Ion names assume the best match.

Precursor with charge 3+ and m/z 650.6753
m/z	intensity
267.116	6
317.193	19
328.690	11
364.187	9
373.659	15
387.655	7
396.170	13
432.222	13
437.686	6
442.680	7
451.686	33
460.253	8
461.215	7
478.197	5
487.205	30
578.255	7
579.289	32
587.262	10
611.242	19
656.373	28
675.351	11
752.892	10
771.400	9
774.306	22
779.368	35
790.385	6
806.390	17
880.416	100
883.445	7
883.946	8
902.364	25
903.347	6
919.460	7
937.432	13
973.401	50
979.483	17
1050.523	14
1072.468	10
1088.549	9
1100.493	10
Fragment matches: y4 (460.253), y6 +PV (656.373), y6(2+) (328.690), y7 +D (771.400), y14(2+) (752.892), y16(2+) +FN (883.445), b8-NH3(2+) (432.222), y16(2+) iso1 (883.946)
Sequence: LAFNPSHLEAVDPVVEGR
Confidence: fairly high
Mods: none
Formula: C87H136N24O27
Backbone bonds with an ion: 5 of 17
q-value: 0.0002
From protein: oxoglutarate dehydrogenase (succinyl-transferring) (sucA, Q1CZK3)
Position in protein: 333-350
Organism: Myxococcus xanthus
Observed mass: 1949.004 Da
Cleavage: one end was not made by the enzyme
Residues whose order the peaks leave open: L1-A2, F3-N4, P5-V11, P13-V14, V15-R18

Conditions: Taxon: Myxococcus xanthus DK 1622. The sample: strain: DK1622 background; material: cells. Digestion enzyme: trypsin. These are HCD spectra acquired on Orbitrap Exploris 480.